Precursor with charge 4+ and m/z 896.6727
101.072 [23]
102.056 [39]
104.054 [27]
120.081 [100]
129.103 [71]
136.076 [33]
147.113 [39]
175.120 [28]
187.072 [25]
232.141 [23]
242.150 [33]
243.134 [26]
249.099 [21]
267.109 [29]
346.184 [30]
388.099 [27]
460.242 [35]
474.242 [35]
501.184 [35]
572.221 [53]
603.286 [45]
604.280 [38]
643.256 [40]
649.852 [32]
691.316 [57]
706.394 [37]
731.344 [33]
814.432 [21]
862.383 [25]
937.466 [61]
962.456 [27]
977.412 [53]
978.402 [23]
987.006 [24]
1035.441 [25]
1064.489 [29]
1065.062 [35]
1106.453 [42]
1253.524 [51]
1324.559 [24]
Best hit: KLGATKQEEEALLSEMDVTGQAFEDMQEQNGR via the M+1 peak (confidence 90%)
PTMs: none
Monoisotopic mass: 3581.6614 Da
Cleavages seen: 16 of 31
Protein match: E3 ubiquitin-protein ligase BRE1B (RNF40, O75150)
Position in protein: 743-774
Organism: Homo sapiens
Labelled peaks:
101.072 [23] imm. Q
102.056 [39] imm. E
104.054 [27] imm. M
120.081 [100] imm. F
129.103 [71] ?
136.076 [33] ?
147.113 [39] ?
175.120 [28] y(1)
187.072 [25] ?
232.141 [23] y(2)
242.150 [33] int. LGA
243.134 [26] ?
249.099 [21] ?
267.109 [29] ?
346.184 [30] y(3)
388.099 [27] ?
460.242 [35] ?
474.242 [35] y(4)
501.184 [35] ?
572.221 [53] ?
603.286 [45] y(5)
604.280 [38] ?
643.256 [40] ?
649.852 [32] b(12)++
691.316 [57] ?
706.394 [37] b(13)++
731.344 [33] y(6)
814.432 [21] b(15)++
862.383 [25] y(7)
937.466 [61] b(17)++
962.456 [27] ?
977.412 [53] y(8)
978.402 [23] ?
987.006 [24] b(18)++
1035.441 [25] ?
1064.489 [29] ?
1065.062 [35] ?
1106.453 [42] y(9)
1253.524 [51] y(10)
1324.559 [24] y(11)

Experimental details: Source organism: Homo sapiens. Digest: trypsin. Which fragmentation method? HCD.